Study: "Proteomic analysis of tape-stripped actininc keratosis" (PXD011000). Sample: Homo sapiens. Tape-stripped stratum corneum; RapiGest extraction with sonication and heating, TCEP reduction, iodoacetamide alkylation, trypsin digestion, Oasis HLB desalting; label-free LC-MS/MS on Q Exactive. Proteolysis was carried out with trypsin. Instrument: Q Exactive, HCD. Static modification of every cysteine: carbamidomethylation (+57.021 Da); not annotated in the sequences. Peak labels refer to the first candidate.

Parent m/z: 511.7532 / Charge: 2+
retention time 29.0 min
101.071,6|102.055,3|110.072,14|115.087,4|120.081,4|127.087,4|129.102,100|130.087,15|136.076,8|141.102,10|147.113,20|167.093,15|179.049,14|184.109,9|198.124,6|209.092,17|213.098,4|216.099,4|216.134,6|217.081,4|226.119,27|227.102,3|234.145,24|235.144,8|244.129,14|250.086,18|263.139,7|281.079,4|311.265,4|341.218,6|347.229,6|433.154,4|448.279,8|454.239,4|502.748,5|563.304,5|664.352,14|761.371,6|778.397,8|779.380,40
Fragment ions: y1 (147.113) | y2 (234.145) | y3 (347.229) | y4 (448.279) | y5 (563.304) | y6 (664.352) | y7 (779.380) | y8^2 (454.239) | b2 (244.129) | y1-18 (129.102) | y1-17 (130.087) | y7-18 (761.371) | b2-18 (226.119) | b2-17 (227.102) | a2 (216.134) | parent-18^2 (502.748) | int. N(deam)T (217.081) | int. N(deam)TDT (433.154)
Putative IDs:
1. DKN(deam)TDTLSK (confident)
Modifications: deamidation on N3
Error: -0.9 ppm
Backbone bonds with an ion: 8 of 8
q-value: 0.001
Species: Homo sapiens